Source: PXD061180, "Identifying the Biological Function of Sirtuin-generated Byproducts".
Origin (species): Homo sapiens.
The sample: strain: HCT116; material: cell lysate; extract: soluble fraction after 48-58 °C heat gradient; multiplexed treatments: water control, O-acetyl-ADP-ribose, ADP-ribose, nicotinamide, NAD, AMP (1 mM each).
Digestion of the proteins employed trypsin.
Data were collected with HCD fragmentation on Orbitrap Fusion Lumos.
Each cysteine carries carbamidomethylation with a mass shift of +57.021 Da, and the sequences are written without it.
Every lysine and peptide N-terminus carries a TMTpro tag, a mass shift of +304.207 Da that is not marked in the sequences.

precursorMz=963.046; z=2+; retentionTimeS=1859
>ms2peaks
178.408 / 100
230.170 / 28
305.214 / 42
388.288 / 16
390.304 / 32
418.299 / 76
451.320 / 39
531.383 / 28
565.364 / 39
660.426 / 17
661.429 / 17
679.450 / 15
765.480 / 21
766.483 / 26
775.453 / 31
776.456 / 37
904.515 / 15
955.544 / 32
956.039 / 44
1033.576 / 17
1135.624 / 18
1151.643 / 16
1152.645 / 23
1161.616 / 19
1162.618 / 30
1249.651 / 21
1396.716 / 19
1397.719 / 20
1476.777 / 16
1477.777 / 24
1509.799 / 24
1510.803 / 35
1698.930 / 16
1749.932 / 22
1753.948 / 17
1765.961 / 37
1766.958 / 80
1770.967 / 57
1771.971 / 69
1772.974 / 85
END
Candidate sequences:
1. IIEDQQESLNK | 99%
Mods: only the fixed ones
Chemical formula: C71[13C]14H143N17[15N]4O28
Observed mass: 1924.077 Da
Order not fixed by the main ion series: Q5-E7, S8-L9
What each peak is: whole tag 305.214, a1 390.304, b1 418.299, y1 451.320, b2 531.383, y2 565.364, b3 660.426, y4 765.480, b4 775.453